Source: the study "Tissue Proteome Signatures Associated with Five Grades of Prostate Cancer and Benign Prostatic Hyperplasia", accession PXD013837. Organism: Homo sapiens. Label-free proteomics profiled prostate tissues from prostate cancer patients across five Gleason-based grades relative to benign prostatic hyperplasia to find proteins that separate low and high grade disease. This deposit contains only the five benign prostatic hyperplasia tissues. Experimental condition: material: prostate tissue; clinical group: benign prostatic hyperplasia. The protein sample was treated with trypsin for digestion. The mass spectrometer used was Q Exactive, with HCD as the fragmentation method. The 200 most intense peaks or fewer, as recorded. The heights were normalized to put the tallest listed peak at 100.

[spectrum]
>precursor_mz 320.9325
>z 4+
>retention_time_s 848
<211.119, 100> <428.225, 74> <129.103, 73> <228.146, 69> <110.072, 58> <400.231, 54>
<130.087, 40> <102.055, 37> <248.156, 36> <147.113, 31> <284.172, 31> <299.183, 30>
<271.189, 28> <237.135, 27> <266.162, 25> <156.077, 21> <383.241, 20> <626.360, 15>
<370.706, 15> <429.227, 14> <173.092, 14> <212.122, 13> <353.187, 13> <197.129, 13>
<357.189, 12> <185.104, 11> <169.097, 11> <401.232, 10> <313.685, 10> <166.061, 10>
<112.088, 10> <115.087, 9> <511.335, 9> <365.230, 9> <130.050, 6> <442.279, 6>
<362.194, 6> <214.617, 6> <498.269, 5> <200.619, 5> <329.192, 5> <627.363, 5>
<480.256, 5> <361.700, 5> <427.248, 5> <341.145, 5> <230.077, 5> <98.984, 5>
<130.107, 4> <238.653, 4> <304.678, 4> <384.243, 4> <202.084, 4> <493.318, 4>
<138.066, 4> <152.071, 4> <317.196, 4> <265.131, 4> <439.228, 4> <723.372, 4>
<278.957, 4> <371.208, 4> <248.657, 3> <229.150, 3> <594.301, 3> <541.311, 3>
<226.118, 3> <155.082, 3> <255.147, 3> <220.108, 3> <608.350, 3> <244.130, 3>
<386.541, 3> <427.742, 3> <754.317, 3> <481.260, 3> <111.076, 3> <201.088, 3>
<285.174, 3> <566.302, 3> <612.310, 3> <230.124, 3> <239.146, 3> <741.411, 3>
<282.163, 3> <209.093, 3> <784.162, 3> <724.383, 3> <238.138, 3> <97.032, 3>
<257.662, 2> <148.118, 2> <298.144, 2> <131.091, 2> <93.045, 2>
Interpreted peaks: y1 +K at 147.113 | y2 +H at 284.172 | y3 +V at 383.241 | y4 +K at 511.335 | y5 +D at 626.360 | y5^2 at 313.685 | y6^2 +N at 370.706 | y7^2 +L at 427.248 | b2 +AR at 228.146 | b3 +A at 299.183 | b4 +E at 428.225 | b4^2 at 214.617 | b5 +L at 541.311 | y1-H2O at 129.103 | y1-NH3 at 130.087 | y2-H2O at 266.162 | y3-H2O at 365.230 | y5-H2O at 608.350 | y5-H2O^2 at 304.678 | y6-NH3 at 723.372 | y6-H2O^2 at 361.700 | y6-NH3^2 at 362.194 | b2-NH3 at 211.119 | a3 at 271.189 | a4 at 400.231 | internal AE-CO at 173.092 | internal AE at 201.088 | internal ND-CO at 202.084 | internal ND at 230.077 | internal VH at 237.135 | internal DK at 244.130 | internal RAE at 357.189 | internal DKVH at 480.256 | immonium E at 102.055 | immonium H at 110.072 | immonium R-NH3 at 112.088 | immonium H isotope at 111.076 | y1-H2O isotope at 130.107 | y1-NH3 isotope at 131.091 | y1 isotope at 148.118 | b2-NH3 isotope at 212.122 | b2 isotope at 229.150 | internal VH isotope at 238.138 | y2 isotope at 285.174 | y6^2 isotope at 371.208 | y3 isotope at 384.243 | a4 isotope at 401.232 | b4 isotope at 429.227 | internal DKVH isotope at 481.260 | y5 isotope at 627.363
Candidate sequences:
1. ARAELNDKVHK, probability 99%
Modified residues: none; Chemical formula: C54H93N19O17; Share of listed intensity explained: 78%; Cleavages seen: 9 of 10; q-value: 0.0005; Source protein: Myosin-11 (MYH11, P35749); Neutral mass: 1279.701 Da